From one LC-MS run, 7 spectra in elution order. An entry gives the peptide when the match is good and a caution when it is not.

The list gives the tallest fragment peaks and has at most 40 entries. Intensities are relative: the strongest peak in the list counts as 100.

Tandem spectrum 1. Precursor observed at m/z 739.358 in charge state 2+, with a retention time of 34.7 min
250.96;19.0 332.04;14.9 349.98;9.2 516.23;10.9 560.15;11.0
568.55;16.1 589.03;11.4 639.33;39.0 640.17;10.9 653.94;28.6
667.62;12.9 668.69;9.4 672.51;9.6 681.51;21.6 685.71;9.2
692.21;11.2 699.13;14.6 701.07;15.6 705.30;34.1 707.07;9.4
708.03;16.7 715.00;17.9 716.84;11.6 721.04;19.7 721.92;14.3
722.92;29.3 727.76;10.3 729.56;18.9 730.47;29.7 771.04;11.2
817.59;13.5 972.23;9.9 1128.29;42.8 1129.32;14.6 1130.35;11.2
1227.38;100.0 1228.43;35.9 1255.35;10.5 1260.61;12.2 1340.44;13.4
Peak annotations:
* 972.23 = y8
* 1128.29 = y10
* 1227.38 = y11
* 1340.44 = y12
* 250.96 = b2
* 349.98 = b3
* 332.04 = b3-H2O
* 730.47 = p-H2O^2
* 1129.32 = y10+i
* 1228.43 = y11+i
Sequences that fit:
1. HLVGVCYTEEEAK (confidence 45%)

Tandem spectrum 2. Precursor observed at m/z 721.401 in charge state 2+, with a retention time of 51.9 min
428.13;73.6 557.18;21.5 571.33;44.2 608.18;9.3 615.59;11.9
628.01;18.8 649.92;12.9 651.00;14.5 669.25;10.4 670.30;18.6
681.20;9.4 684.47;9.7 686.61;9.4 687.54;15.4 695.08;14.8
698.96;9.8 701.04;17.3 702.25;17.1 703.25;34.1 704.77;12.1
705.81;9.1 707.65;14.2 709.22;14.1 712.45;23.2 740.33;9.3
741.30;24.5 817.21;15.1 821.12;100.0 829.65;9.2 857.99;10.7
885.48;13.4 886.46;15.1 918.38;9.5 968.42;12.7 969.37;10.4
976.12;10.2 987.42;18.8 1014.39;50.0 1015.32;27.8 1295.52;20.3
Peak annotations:
* 428.13 = y4
* 557.18 = y5
* 670.30 = y6
* 741.30 = y7
* 968.42 = y9
* 885.48 = b9
* 1014.39 = b10
* 1295.52 = b13
* 712.45 = p-H2O^2
* 1015.32 = b10+i
Sequences that fit:
1. GDVTTQVALQ[Deamidated]PALK (confidence 70%)

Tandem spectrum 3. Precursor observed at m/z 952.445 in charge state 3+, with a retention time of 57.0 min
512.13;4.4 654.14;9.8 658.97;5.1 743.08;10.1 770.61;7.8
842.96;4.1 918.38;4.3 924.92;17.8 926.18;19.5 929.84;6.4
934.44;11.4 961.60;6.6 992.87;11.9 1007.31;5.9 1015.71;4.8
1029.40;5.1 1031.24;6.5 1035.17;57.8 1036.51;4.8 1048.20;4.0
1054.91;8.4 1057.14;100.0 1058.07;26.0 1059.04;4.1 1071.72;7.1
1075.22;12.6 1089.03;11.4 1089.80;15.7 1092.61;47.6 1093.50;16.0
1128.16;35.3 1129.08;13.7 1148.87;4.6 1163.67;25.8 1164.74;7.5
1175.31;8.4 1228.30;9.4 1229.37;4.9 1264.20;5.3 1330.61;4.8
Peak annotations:
* 929.84 = y16^2
* 1057.14 = y19^2
* 1092.61 = y20^2
* 1128.16 = y21^2
* 1163.67 = y22^2
* 1228.30 = y23^2
* 842.96 = y24^3
* 743.08 = b8
* 1048.20 = y19-H2O^2
* 512.13 = b5-H2O
* 654.14 = b7-H2O
* 1054.91 = b21-H2O^2
Sequences that fit:
1. EEAAEAAAPASQN[Deamidated]GDDLENLEDPEKLK (confidence 40%)
2. EEAAEAAAPASQNGDDLEN[Deamidated]LEDPEKLK (confidence 10%)
3. EEAAEAAAPASQ[Deamidated]NGDDLENLEDPEKLK (confidence 5%)

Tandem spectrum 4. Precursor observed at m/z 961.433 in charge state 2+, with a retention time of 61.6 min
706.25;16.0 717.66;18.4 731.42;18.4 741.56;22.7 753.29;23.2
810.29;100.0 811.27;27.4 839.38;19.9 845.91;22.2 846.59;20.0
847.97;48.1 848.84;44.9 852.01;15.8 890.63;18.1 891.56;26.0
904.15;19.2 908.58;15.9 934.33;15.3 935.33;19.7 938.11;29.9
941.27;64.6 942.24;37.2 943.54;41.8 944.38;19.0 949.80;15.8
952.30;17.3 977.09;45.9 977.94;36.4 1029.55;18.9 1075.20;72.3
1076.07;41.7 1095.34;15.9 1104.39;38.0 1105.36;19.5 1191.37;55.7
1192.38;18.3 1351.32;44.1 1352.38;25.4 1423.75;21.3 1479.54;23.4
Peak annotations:
* 753.29 = y6
* 810.29 = y7
* 941.27 = y8
* 1104.39 = y9
* 1191.37 = y10
* 1351.32 = y11
* 1479.54 = y12
* 847.97 = y14^2
* 811.27 = y7+i
* 942.24 = y8+i
* 1105.36 = y9+i
* 1192.38 = y10+i
* 1352.38 = y11+i
Sequences that fit:
1. LLSQQC[Carbamidomethyl]SYMGGC[Carbamidomethyl]FLEK at M+1 (confidence 65%)
2. LLSQ[Deamidated]QC[Carbamidomethyl]SYMGGC[Carbamidomethyl]FLEK (confidence 20%)

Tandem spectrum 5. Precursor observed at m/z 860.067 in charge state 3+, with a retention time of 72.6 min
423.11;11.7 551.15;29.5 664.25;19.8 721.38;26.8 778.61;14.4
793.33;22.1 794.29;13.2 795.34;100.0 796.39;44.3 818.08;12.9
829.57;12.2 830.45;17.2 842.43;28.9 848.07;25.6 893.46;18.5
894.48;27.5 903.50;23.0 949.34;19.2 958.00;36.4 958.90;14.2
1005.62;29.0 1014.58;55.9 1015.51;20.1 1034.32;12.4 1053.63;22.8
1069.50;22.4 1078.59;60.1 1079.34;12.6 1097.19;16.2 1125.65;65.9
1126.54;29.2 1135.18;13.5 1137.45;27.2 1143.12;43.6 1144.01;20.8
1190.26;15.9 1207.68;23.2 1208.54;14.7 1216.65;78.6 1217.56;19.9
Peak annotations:
* 423.11 = y3
* 551.15 = y4
* 664.25 = y5
* 793.33 = y6
* 894.48 = y7
* 1137.45 = y9
* 721.38 = b14^2
* 893.46 = b17^2
* 958.00 = b18^2
* 1014.58 = b19^2
* 1078.59 = b20^2
* 1143.12 = b21^2
* 1216.65 = b22^2
* 1005.62 = b19-H2O^2
* 1069.50 = b20-H2O^2
* 1207.68 = b22-H2O^2
* 949.34 = b18-NH3^2 or b18-H2O^2
* 794.29 = y6+i
Sequences that fit:
1. RAGAEGSSNVFSMFDQTQ[Deamidated]IQEFK (confidence 90%)
Formula: C111H168N30O39S
Monoisotopic mass: 2577.1806 Da
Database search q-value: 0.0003

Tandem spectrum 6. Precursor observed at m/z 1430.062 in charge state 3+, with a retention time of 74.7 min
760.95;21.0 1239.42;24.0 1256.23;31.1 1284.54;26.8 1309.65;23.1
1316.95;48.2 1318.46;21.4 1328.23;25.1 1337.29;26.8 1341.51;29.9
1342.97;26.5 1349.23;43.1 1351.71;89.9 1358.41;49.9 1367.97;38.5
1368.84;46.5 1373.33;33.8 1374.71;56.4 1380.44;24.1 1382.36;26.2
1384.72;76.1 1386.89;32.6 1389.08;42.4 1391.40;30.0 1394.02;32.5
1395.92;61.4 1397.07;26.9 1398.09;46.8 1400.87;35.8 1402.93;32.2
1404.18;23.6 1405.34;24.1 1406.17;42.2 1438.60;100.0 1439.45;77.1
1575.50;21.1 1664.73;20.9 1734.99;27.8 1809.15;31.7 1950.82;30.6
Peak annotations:
* 1284.54 = y12
* 1341.51 = y13
* 1438.60 = y14
* 1950.82 = y19
* 1368.84 = b24^2
* 1309.65 = b36^3
* 1342.97 = b37^3
* 1405.34 = y26-H2O^2
* 1439.45 = y14+i
Sequences that fit:
1. LQAIHLEGEKEIVIYQDDLEGDVQIPGPPTNVQASEVSR at M+1 (confidence 50%)

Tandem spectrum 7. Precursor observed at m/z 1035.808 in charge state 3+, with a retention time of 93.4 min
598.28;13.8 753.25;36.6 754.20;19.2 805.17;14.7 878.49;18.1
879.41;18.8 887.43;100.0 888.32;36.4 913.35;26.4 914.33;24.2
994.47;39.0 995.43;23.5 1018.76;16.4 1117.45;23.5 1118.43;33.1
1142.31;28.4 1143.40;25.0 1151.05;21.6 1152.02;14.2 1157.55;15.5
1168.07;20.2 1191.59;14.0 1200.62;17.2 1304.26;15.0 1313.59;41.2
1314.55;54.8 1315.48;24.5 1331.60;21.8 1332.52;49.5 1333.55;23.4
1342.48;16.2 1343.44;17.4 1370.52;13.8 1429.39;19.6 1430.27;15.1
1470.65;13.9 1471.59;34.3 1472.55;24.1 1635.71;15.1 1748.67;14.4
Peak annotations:
* 753.25 = y6
* 887.43 = y15^2
* 994.47 = y17^2
* 1151.05 = y20^2
* 1200.62 = y21^2
* 1343.44 = y24^2
* 1117.45 = b11
* 1331.60 = b13
* 878.49 = y15-H2O^2
* 1191.59 = y21-H2O^2
* 1313.59 = b13-H2O
* 1314.55 = b13-NH3
* 1470.65 = b27-H2O^2
* 1429.39 = y12 or b26^2
* 754.20 = y6+i
* 1315.48 = b13-NH3+i
Sequences that fit:
1. AGQYDGLVELATIC[Carbamidomethyl]ALC[Carbamidomethyl]NDSSLDFNETK at M+1 (confidence 50%)
2. AGQ[Deamidated]YDGLVELATIC[Carbamidomethyl]ALC[Carbamidomethyl]NDSSLDFNETK (confidence 35%)

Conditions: Proteolytic enzyme: trypsin. Fragmentation = CID. Expect fragment mass errors of up to 0.5 m/z.